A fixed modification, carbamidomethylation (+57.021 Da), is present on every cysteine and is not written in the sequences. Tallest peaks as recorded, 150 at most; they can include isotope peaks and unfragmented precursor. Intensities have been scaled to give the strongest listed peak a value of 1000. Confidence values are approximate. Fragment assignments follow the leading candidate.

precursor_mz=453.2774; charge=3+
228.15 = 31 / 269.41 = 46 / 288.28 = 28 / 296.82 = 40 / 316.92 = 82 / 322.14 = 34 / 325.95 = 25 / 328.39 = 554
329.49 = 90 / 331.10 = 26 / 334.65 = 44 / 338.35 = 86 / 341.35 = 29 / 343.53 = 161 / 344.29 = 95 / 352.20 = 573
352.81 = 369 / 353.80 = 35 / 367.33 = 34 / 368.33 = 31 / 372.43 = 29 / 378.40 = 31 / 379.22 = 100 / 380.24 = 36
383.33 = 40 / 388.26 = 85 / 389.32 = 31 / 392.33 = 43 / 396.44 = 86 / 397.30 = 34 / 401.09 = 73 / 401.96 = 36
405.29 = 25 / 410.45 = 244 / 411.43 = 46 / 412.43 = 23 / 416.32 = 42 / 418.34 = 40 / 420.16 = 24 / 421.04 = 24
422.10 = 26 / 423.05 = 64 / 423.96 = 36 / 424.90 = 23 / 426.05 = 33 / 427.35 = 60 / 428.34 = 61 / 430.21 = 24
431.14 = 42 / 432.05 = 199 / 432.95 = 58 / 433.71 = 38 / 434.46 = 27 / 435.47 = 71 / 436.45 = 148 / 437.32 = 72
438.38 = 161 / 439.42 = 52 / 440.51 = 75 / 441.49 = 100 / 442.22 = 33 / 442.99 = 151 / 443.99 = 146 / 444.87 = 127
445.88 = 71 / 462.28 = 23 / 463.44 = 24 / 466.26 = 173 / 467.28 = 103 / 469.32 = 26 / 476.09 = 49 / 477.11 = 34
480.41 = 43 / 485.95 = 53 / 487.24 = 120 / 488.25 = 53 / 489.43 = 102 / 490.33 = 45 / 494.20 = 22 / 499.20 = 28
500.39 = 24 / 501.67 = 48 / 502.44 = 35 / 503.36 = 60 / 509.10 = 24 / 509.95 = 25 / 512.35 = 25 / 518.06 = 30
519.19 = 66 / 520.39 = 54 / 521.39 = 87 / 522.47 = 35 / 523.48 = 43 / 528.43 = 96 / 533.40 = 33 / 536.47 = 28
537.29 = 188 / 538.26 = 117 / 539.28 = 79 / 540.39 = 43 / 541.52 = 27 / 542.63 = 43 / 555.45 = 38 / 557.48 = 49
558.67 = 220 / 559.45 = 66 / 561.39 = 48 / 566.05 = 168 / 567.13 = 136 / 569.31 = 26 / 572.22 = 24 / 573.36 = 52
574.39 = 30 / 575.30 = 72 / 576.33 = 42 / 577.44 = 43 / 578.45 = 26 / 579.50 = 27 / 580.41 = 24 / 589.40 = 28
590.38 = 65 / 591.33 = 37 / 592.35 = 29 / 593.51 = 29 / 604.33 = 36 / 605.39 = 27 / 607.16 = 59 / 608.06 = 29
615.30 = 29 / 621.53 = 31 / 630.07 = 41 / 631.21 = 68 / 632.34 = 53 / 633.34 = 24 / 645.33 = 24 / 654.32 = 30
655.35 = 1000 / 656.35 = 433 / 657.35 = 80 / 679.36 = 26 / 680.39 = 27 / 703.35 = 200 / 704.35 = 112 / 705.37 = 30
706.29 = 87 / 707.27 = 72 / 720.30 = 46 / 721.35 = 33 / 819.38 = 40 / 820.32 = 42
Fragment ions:
| m/z | ion |
|---|---|
| 228.15 | b2 |
| 328.39 | y7(2+) |
| 352.20 | b6(2+) |
| 388.26 | y4 |
| 389.32 | y4 M+1 |
| 436.45 | b8(2+) |
| 466.26 | y9(2+) |
| 487.24 | y5 |
| 488.25 | y5 M+1 |
| 521.39 | b10(2+) |
| 566.05 | y11(2+) |
| 575.30 | b5 |
| 655.35 | y7 |
| 656.35 | y7 M+1 |
| 703.35 | b6 |
| 704.35 | b6 M+1 |
Sequence: VKISFQPAVAGIK [99%]
PTMs: none; Elemental formula: C64H108N16O16; Precursor mass error: -1.9 ppm; Backbone bonds with an ion: 7 of 12; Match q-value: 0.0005; Protein match: Integral membrane protein 2C (Itm2c, Q91VK4); Neutral mass: 1356.810 Da

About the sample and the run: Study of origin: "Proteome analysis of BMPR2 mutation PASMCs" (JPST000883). Sampled organism(s): Mus musculus. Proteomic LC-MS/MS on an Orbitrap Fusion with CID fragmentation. Sample details: material: pulmonary artery smooth muscle cells; genotype: BMPR2 mutant, PERK conditional knockout; treatment: hypoxia. The enzyme used for digestion was trypsin. The mass spectrometer was Orbitrap Fusion ETD. Fragment masses are of low resolution, good to about 0.5 m/z.